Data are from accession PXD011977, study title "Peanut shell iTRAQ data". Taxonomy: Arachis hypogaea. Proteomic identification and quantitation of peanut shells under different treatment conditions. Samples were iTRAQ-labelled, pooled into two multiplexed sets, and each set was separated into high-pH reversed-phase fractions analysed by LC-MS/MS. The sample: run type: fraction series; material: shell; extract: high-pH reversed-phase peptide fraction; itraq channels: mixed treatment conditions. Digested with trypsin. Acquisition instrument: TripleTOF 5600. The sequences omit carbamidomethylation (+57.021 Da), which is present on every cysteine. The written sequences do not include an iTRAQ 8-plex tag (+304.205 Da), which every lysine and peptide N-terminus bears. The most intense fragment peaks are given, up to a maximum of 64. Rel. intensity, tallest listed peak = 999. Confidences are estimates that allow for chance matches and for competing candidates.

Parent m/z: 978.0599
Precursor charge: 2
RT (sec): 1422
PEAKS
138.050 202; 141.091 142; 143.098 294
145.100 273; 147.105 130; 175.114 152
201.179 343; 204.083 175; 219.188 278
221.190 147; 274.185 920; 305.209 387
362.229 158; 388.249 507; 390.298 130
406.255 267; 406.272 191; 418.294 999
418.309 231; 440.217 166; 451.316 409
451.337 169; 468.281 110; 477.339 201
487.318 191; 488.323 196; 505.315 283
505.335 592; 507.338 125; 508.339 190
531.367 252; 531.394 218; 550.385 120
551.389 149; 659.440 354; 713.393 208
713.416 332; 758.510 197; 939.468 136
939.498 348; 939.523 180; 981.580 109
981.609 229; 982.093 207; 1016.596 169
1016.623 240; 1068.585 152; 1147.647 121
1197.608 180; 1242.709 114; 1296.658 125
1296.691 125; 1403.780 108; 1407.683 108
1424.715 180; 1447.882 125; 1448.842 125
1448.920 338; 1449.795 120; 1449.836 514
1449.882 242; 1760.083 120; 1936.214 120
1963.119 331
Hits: {"IIQVEEPEPQVDVR": 0.99}
Chemical formula: C79[13C]7H143N22[15N]O28
Theoretical neutral mass: 1954.0678 Da
Intensity explained: 27%
Bond coverage: 7 of 13
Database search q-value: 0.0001
Precursor neutral mass: 1954.105 Da
Stretches of unproven order: P7-E8, P9-D12, V13-R14
Peak identities: y2 at 274.185, y6 at 713.393, y8 at 939.498, y11 at 1296.658, y12 at 1424.715, b1 at 418.294, b3 at 659.440, b4 at 758.510, b6 at 1016.596, b8 at 1242.709, y12-NH3 at 1407.683, b10-H2O at 1449.795, a1 at 390.298, PQVD internal at 440.217